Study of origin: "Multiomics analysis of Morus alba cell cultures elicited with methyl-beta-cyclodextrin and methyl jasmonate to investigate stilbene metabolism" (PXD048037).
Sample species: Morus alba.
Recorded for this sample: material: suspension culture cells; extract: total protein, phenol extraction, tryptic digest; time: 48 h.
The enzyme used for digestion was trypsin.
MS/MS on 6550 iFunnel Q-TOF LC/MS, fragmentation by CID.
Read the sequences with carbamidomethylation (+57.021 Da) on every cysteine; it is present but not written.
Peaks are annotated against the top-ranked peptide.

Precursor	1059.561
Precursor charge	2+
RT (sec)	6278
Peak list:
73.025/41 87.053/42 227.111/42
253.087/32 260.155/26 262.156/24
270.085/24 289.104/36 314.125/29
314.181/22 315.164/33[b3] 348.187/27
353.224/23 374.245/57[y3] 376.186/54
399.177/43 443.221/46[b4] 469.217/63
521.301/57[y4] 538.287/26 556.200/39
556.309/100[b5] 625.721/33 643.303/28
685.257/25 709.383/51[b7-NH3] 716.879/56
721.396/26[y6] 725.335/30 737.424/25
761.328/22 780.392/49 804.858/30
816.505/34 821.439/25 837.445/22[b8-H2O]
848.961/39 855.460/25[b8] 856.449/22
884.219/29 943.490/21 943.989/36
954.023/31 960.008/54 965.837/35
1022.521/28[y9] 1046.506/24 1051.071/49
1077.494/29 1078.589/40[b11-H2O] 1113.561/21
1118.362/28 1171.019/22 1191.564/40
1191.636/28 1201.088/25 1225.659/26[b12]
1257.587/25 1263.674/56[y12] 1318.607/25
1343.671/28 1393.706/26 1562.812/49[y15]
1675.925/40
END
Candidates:
#1 LSNQLGLEAAVEATAEFLNK	90%
Elemental formula: C93H152N24O32; Theoretical neutral mass: 2117.1004 Da; Share of listed intensity explained: 27%; Bond coverage: 9 of 19; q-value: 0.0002; Source protein: pyruvate decarboxylase (L484_012030, W9QRW2); Location: 232-251; Precursor neutral mass: 2117.107 Da